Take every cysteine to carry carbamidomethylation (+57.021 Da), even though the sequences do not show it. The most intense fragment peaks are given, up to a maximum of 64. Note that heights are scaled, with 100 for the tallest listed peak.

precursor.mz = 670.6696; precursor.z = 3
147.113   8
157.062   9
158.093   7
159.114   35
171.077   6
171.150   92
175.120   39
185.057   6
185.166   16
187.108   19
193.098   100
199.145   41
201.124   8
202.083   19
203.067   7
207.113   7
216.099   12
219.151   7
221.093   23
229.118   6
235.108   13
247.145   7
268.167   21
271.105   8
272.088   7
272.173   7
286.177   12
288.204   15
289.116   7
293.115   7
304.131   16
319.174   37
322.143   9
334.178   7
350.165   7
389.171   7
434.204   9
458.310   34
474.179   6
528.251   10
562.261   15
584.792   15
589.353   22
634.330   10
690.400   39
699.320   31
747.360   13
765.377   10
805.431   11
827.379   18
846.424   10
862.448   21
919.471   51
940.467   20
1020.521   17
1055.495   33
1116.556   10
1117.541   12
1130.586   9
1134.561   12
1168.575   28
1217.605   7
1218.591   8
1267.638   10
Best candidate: VVSVSDSTTNTGGDTMGIIR, secure, 99%
Modified residues: none | Elemental formula: C81H140N24O33S | Theoretical neutral mass: 2008.9735 Da | Mass error: +6.7 ppm | Species: Kuenenia stuttgartiensis
Peak assignments: y1 (175.120), y2 (288.204), y4 (458.310), y5 (589.353), y6 (690.400), y7 (805.431), y8 (862.448), y9 (919.471), y10 (1020.521), y11 (1134.561), b2 (199.145), b3 (286.177), y1-NH3 (158.093), y11-H2O (1116.556), y11-NH3 (1117.541), y12-H2O (1217.605), y12-NH3 (1218.591), b3-H2O (268.167), a2 (171.150), internal VS-CO (159.114), internal SD-H2O (185.057), internal VS (187.108), internal SD (203.067), internal TN (216.099), internal SVSD (389.171)

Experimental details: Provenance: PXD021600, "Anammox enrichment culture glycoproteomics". The study's record names Candidatus Kuenenia stuttgartensis and Candidatus Brocadia sapporoensis. The sample: material: enrichment culture biomass. Digestion protease: trypsin. Instrument: Q Exactive; fragmentation: HCD.